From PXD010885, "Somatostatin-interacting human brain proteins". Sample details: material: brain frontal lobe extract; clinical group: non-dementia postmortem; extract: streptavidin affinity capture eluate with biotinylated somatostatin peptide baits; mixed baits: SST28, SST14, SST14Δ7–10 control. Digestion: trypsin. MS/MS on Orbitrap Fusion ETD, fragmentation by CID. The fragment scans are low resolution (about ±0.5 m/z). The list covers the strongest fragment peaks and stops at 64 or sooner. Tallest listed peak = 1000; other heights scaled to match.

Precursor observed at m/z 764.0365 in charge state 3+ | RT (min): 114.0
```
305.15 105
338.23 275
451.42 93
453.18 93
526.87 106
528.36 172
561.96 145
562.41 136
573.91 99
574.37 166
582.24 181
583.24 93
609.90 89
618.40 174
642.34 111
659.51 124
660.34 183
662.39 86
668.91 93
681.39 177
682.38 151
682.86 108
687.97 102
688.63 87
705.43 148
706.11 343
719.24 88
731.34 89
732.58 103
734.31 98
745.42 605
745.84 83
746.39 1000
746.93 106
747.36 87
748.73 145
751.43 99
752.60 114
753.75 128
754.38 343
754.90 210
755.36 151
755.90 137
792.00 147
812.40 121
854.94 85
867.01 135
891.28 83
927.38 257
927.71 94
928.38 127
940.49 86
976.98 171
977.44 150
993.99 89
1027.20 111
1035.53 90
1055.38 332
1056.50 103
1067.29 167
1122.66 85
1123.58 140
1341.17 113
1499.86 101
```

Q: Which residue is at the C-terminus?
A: Residue: arginine (R).

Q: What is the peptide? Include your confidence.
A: LDSELK(+304.21)NMQDMVEDYR
Assignment confidence: 0.99
Next best: none

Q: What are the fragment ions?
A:
m/z 338.23: y2
m/z 453.18: y3
m/z 528.36: y8^2
m/z 582.24: y4
m/z 583.24: y4+i
m/z 618.40: b8^2
m/z 681.39: y5
m/z 812.40: y6
m/z 854.94: b12^2
m/z 867.01: y11^2
m/z 927.38: y7
m/z 976.98: b14^2
m/z 1055.38: y8
m/z 1056.50: y8+i

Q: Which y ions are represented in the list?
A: y2, y3, y4, y5, y6, y7, y8 and y11.

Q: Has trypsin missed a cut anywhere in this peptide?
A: 1; cleavage was missed after K6.

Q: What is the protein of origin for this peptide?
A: Keratin, type II cytoskeletal 1 (KRT1, P04264), residues 252 to 267.